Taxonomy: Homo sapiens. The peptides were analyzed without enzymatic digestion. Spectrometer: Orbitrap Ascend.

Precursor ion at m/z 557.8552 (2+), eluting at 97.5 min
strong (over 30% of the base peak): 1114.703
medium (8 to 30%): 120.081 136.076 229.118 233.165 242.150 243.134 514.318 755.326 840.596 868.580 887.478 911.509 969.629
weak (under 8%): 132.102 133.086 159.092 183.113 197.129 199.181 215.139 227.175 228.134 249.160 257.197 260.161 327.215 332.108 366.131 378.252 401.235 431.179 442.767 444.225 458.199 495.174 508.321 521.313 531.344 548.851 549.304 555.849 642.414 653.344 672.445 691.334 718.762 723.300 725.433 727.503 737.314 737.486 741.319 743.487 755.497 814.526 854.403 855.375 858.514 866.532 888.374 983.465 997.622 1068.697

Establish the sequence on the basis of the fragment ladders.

From precursor m/z 557.8552 and charge 2+, the neutral mass comes to 1113.696 Da.

b ladder as read from the N-terminus, with a proton (1.007) as the base:
b ion 401.235: +400.228 = a stretch of undetermined residues
b ion 514.318: +113.083 = L/I
b ion 642.414: +128.096 = K
b ion 755.497: +113.083 = L/I
b ion 868.580: +113.083 = L/I
b ion 997.622: +129.042 = E
Final b -> MH+ less water: 99.07 = V

That gives [gap 400.228]LKLLEV; these steps do not settle the rest. L stands for leucine or isoleucine, which have the same mass.

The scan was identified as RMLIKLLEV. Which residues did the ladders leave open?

RML weighs 400.226, for the gap of 400.228.
Calculated mass 1113.694 Da; observed 1113.696 Da.

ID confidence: confident, 98%
Fragment ions: {"b3": 401.24, "b4": 514.32, "b5": 642.41, "b6": 755.50, "b6++": 378.25, "b7": 868.58, "b8": 997.62, "y2-H2O": 229.12, "b6-H2O": 737.49, "a6": 727.50, "a8": 969.63, "prec-H2O++": 548.85, "prec": 1114.70}